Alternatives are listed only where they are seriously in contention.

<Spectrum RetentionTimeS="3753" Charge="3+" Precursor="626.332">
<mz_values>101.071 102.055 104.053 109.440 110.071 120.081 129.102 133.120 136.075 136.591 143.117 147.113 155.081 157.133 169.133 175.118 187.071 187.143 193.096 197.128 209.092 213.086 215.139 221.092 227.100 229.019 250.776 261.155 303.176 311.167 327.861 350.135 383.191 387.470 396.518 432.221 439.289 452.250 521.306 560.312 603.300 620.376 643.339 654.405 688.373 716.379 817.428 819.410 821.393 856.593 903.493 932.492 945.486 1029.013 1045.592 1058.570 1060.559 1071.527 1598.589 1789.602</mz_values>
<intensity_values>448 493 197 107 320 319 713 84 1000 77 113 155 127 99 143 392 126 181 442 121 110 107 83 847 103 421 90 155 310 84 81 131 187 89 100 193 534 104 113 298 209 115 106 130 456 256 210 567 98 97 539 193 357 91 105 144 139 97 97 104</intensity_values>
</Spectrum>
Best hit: NGRQFLTQLMQKEQR - confident
Modified residues: none
Elemental formula: C79H133N27O24S
Monoisotopic mass: 1875.9737 Da
Bond coverage: 10 of 14
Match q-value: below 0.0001
Protein: Splicing factor 3A subunit 1 (SF3A1, Q15459)
Species: Homo sapiens
Peak assignments:
175.12  y_1
303.18  y_2
432.22  y_3
560.31  y_4
688.37  y_5
819.41  y_6
932.49  y_7
1060.56  y_8
603.30  b_5
716.38  b_6
817.43  b_7
945.49  b_8
1058.57  b_9
101.07  imm(Q)
102.06  imm(E)
104.05  imm(M)
120.08  imm(F)
Looks chimeric with: YGEPGEVFINK, charge 2, m/z 626.81; its peaks: y_1 147.11, b_2 221.09, y_2 261.16, b_3 350.14, y_4 521.31, y_5 620.38, y_8 903.49

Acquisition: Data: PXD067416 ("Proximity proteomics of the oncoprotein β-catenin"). Organism of origin: Homo sapiens. Experimental condition: strain: HEK293T; material: cells, streptavidin pull-down of biotinylated proteins; treatment: biotin; dose: 500 µM biotin; time: 3 h biotin labelling; medium: DMEM with 10% fetal bovine serum. Enzyme used for proteolysis: trypsin. Instrument used: LTQ Orbitrap Velos. Fragmentation used: HCD.